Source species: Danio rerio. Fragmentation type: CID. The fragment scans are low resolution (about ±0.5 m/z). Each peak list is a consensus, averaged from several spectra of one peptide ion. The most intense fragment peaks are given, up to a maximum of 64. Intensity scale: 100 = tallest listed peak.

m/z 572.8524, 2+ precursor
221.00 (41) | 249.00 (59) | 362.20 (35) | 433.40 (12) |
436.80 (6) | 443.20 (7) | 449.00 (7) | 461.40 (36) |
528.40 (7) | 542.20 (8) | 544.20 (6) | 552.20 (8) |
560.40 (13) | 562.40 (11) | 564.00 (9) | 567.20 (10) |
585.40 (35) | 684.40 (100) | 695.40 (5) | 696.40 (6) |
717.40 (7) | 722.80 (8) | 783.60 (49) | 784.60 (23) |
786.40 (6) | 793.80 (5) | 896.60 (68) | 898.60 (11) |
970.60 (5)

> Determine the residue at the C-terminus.
Lysine (K)

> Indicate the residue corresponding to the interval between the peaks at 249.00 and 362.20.
The distance between the peaks is 113.20, which fits the residue mass of leucine or isoleucine (L/I), 113.08.

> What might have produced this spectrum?
1. TFLVVPELVK | 99%

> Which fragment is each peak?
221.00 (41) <a2> | 249.00 (59) <b2> | 362.20 (35) <b3> | 433.40 (12) <a4> |
436.80 (6) <unassigned> | 443.20 (7) <b4-H2O> | 449.00 (7) <y8²⁺> | 461.40 (36) <b4> |
528.40 (7) <unassigned> | 542.20 (8) <unassigned> | 544.20 (6) <unassigned> | 552.20 (8) <unassigned> |
560.40 (13) <b5> | 562.40 (11) <unassigned> | 564.00 (9) <precursor-H2O²⁺> | 567.20 (10) <unassigned> |
585.40 (35) <y5> | 684.40 (100) <y6> | 695.40 (5) <unassigned> | 696.40 (6) <unassigned> |
717.40 (7) <unassigned> | 722.80 (8) <unassigned> | 783.60 (49) <y7> | 784.60 (23) <y7 13C> |
786.40 (6) <b7> | 793.80 (5) <unassigned> | 896.60 (68) <y8> | 898.60 (11) <unassigned> |
970.60 (5) <a9>

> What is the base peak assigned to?
The ion observed at m/z 684.40 is y6. It represents the last 6 residues (VPELVK), charge 1+.